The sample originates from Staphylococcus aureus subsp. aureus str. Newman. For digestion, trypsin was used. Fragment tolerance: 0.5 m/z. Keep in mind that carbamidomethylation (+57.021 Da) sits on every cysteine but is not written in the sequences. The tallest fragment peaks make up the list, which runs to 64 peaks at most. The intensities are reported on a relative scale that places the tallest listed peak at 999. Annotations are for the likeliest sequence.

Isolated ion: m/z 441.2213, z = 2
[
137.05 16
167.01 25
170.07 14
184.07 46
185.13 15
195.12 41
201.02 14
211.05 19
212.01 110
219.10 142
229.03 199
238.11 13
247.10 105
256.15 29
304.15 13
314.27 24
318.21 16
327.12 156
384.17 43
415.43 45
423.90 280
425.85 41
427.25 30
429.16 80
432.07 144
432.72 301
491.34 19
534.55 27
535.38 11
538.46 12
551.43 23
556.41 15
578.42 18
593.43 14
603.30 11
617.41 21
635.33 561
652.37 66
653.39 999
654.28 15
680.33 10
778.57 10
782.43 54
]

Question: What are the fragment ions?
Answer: 653.39 (y5) | 229.03 (b2) | 327.12 (y5++) | 432.07 (precursor-H2O++) | 212.01 (b2-NH3) | 384.17 (y6++) | 427.25 (y3) | 167.01 (y1-H2O) | 314.27 (y2) | 551.43 (b5-NH3) | 654.28 (y5 isotope)

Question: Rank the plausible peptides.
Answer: NNPELER(+10.01)
Reliability: 99%

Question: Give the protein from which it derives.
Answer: Uncharacterized protein (NWMN_1820, A0A0H3KHI4), residues 69 to 75.